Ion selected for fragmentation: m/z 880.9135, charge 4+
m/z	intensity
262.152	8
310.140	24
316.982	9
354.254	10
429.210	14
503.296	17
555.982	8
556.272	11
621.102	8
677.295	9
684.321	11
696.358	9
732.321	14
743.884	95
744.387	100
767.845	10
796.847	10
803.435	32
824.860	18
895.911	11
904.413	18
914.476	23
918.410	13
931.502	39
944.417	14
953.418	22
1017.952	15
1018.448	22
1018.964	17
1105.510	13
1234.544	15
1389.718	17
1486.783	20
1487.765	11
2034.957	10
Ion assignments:
| m/z | ion |
|---|---|
| 262.152 | y2 +SR |
| 503.296 | y4 +QL |
| 803.435 | y7 +NSV |
| 931.502 | y8 +Q |
| 1389.718 | y12 |
| 1486.783 | y13 +P |
| 743.884 | y13^2 |
| 1234.544 | b10 |
| 732.321 | b12^2 +TQ |
| 767.845 | b13^2 +A |
| 824.860 | b15^2 +GG |
| 953.418 | b17^2 +WA |
| 1017.952 | b18^2 +E |
| 914.476 | y8-NH3 |
| 944.417 | b17-H2O^2 |
| 310.140 | int(PPD) |
| 429.210 | int(VQNS) |
| 744.387 | y13^2 13C |
| 1018.448 | b18^2 13C |
Best hit: GGYHYYHNLETQAGGWAEPPDFVQNSVQLSR
Est. probability: 90%
Close rivals: none found
PTMs: none
Elemental formula: C158H222N44O49
Calculated monoisotopic mass: 3519.6232 Da
Cleavages seen: 11 of 30
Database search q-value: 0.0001
Species: Mus musculus
Order taken from the database: G1-E10, T11-Q12, W16-A17, P20-V23, N25-V27, Q28-L29, S30-R31

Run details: Species sampled: Mus musculus. The proteins underwent trypsin digestion. Note that the data were acquired on Orbitrap Exploris 480 with HCD fragmentation.